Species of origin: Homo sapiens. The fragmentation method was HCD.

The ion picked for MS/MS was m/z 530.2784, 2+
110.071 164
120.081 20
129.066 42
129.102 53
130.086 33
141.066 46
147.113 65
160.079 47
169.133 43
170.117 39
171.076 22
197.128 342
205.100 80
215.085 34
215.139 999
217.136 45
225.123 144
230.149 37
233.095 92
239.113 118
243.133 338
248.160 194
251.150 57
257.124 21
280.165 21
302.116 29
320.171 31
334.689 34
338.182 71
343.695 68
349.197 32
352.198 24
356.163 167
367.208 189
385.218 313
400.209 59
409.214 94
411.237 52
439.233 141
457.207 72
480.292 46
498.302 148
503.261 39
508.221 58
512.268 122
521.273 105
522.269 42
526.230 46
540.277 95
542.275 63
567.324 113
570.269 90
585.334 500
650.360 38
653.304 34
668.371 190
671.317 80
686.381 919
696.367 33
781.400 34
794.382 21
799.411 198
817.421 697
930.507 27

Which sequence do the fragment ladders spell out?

Precursor m/z = 530.2784, charge = 2+, neutral mass = 1058.542 Da.

The y ladder begins at 19.018 (water plus a proton) and is read from the C-terminus:
y1 147.113: +128.095 = K
y2 248.160: +101.047 = T
y3 385.218: +137.058 = H
y4 498.302: +113.084 = L/I
y5 585.334: +87.032 = S
y6 686.381: +101.047 = T
y7 817.421: +131.040 = M
y8 930.507: +113.086 = L/I
Last y ion to MH+: 129.04 = E

ELMTSLHTK matches; calculated mass 1058.543 Da. The mass differences alone cannot distinguish L from I.

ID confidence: very high, 99%
Fragment ions: {"110.07": "imm H", "129.10": "y_1-H2O", "130.09": "y_1-NH3", "147.11": "y_1", "205.10": "internal MT-CO", "215.09": "internal MT-H2O", "215.14": "a_2", "225.12": "b_2-H2O", "230.15": "y_2-H2O", "233.10": "internal MT", "239.11": "internal HT", "243.13": "b_2", "248.16": "y_2", "251.15": "internal LH", "320.17": "internal SLH-H2O", "334.69": "y_6-H2O++", "338.18": "internal SLH", "343.70": "y_6++", "352.20": "internal LHT", "356.16": "b_3-H2O", "367.21": "y_3-H2O", "385.22": "y_3", "400.21": "y_7-H2O++", "409.21": "y_7++", "457.21": "b_4-H2O", "480.29": "y_4-H2O", "498.30": "y_4", "521.27": "precursor-H2O++", "567.32": "y_5-H2O", "585.33": "y_5", "668.37": "y_6-H2O", "686.38": "y_6", "794.38": "b_7-H2O", "799.41": "y_7-H2O", "817.42": "y_7", "930.51": "y_8"}